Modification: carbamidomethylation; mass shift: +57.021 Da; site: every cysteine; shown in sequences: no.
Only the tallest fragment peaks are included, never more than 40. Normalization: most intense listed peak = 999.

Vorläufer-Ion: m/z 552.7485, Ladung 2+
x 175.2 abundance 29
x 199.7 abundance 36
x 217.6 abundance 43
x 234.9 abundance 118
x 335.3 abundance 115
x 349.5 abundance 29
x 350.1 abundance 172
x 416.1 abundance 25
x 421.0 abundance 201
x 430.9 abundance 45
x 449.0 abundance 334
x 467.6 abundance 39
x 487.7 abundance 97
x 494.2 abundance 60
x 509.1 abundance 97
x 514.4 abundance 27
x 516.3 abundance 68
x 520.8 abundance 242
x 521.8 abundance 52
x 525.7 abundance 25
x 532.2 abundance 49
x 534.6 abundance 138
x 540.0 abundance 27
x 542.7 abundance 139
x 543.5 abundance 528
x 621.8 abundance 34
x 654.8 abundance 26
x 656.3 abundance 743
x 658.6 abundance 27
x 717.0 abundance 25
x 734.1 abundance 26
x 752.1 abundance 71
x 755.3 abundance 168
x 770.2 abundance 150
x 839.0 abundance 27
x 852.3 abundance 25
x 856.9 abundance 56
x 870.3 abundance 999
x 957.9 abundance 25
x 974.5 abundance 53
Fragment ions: y3 335.3, y6 656.3, y7 755.3, y8 870.3, y9++ 509.1, b2 234.9, b3 350.1, b4 449.0, b7 770.2, y8-H2O 852.3, b5-H2O 532.2, b7-H2O 752.1, a4 421.0, precursor-H2O++ 543.5
Candidate peptides: {"SM(+15.99)DVTGYSTK": "confident, 99%"}
Formula: C45H73N11O19S | Monoisotopic mass: 1103.4805 Da | Precursor error: +1.8 ppm | Share of listed intensity explained: 73% | Bond coverage: 5 of 9 | Protein: 3-oxoacyl-[acyl-carrier-protein] synthase 2 (Amuc_1327, B2UKM8) | Precursor neutral mass: 1103.482 Da | Stretches of unproven order: T5-Y7, S8-K10

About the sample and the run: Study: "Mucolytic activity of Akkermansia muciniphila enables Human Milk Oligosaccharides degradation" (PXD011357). The sample was obtained from Akkermansia muciniphila ATCC BAA-835. Cell pellets lysed in SDS/DTT buffer by sonication; 40 µg protein run on a Bis-Tris gel, each lane cut into 3 slices, in-gel trypsin digestion; nLC-MS/MS on LTQ-Orbitrap XL, MaxQuant label-free quantification. Conditions of this sample: strain: Muc T (ATCC BAA-835); material: cells; genotype: wild type; medium: basal medium with 0.5% purified mucin; time: 15 h. The enzyme used for digestion was trypsin. These are CID spectra. Fragment tolerance: 0.5 m/z.